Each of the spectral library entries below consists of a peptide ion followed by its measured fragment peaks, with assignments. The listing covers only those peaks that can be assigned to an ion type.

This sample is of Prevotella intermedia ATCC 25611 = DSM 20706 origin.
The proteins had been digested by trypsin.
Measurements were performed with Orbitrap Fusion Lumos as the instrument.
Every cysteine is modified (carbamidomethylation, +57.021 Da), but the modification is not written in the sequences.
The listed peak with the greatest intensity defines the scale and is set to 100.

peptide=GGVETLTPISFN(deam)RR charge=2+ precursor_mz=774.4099
(1373.700, 12) <b13>
(1317.680, 4) <y11-NH3>
(1316.691, 4) <y11-H2O>
(1217.599, 10) <b12>
(1205.660, 4) <y10>
(1199.591, 3) <b12-H2O>
(1188.639, 9) <y10-NH3>
(1187.648, 9) <y10-H2O>
(1104.609, 3) <y9>
(1086.601, 10) <y9-H2O>
(991.529, 9) <y8>
(974.509, 28) <y8-NH3>
(973.518, 27) <y8-H2O>
(955.509, 5) <b10>
(890.482, 21) <y7>
(873.461, 53) <y7-NH3>
(872.471, 62) <y7-H2O>
(868.476, 3) <b9>
(850.462, 3) <b9-H2O>
(765.405, 52) <p-H2O^2>
(716.370, 9) <internal PISFN(deam)R>
(680.346, 4) <y5>
(667.856, 12) <y11^2>
(663.325, 6) <y5-NH3>
(662.335, 11) <y5-H2O>
(658.340, 23) <b7>
(640.329, 24) <b7-H2O>
(630.344, 5) <a7>
(603.334, 27) <y10^2>
(594.326, 4) <y10-H2O^2>
(593.316, 3) <y4>
(575.304, 4) <y4-H2O>
(560.271, 18) <internal PISFN(deam)>
(557.292, 9) <b6>
(552.811, 6) <y9^2>
(539.282, 16) <b6-H2O>
(529.297, 9) <a6>
(496.269, 13) <y8^2>
(446.246, 29) <y3>
(445.746, 22) <y7^2>
(444.208, 20) <b5>
(429.220, 3) <y3-NH3>
(428.236, 30) <y3-H2O>
(426.198, 14) <b5-H2O>
(416.214, 5) <a5>
(343.161, 7) <b4>
(331.220, 100) <y2>
(316.186, 4) <internal TLT>
(315.166, 9) <a4>
(314.193, 10) <y2-NH3>
(313.209, 16) <y2-H2O>
(272.135, 3) <internal N(deam)R>
(229.118, 5) <internal VE>
(215.139, 4) <internal TL>
(214.118, 16) <b3>
(211.144, 3) <internal PI>
(186.123, 4) <a3>
(175.119, 48) <y1>
(112.087, 4) <imm(R-NH3)>
ID confidence: almost certain, 99%